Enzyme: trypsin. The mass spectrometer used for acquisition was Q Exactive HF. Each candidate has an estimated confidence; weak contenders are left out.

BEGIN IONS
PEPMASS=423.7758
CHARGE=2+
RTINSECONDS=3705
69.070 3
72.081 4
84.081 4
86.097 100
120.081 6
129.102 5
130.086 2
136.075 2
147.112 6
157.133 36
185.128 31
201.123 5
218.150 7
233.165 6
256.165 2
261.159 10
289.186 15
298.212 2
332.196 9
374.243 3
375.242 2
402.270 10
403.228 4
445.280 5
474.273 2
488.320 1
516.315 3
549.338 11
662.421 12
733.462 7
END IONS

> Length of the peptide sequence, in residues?
It has 8 residues.

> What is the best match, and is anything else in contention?
1. IALFIAAK (99%)

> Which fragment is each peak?
84.081 Imm-K-NH3
86.097 Imm-L/I
120.081 Imm-F
129.102 y(1)-H2O
130.086 y(1)-NH3
147.112 y(1)
157.133 a(2)
185.128 b(2)
201.123 y(2)-NH3
218.150 y(2)
233.165 internal-LF-CO
256.165 internal-IAA
261.159 internal-LF
289.186 y(3)
298.212 b(3)
332.196 internal-ALF
374.243 internal-LFI
402.270 y(4)
445.280 b(4)
549.338 y(5)
662.421 y(6)
733.462 y(7)

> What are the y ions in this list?
y1, y2, y3, y4, y5, y6 and y7.